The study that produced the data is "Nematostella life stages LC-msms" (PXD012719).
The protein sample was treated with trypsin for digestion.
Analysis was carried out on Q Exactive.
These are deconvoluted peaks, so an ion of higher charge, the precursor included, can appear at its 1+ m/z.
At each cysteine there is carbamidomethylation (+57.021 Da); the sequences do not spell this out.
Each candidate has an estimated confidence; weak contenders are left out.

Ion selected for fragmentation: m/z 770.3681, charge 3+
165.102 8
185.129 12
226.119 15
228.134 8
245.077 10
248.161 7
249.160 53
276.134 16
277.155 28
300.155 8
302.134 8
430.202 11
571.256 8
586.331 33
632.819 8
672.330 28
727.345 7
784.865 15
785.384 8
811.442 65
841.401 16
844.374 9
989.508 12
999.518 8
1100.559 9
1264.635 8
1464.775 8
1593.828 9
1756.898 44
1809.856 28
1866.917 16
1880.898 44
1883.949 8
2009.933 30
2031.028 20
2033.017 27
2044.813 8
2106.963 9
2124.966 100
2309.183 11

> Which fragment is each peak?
{"y2 +TK": 248.161, "y4 +CY": 571.256, "y6 +CI": 844.374, "y12++": 784.865, "y13++ +I": 841.401, "y14 +Q": 1809.856, "y15 +A": 1880.898, "y16 +E": 2009.933, "y17 +D": 2124.966, "b2 +AL": 185.129, "b3 +D": 300.155, "y17-H2O": 2106.963}

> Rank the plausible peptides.
ALDEAQIRPQDIDCICYTK
Conf.: 0.99
Alternative assignments: n/a

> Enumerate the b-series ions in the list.
b2 and b3.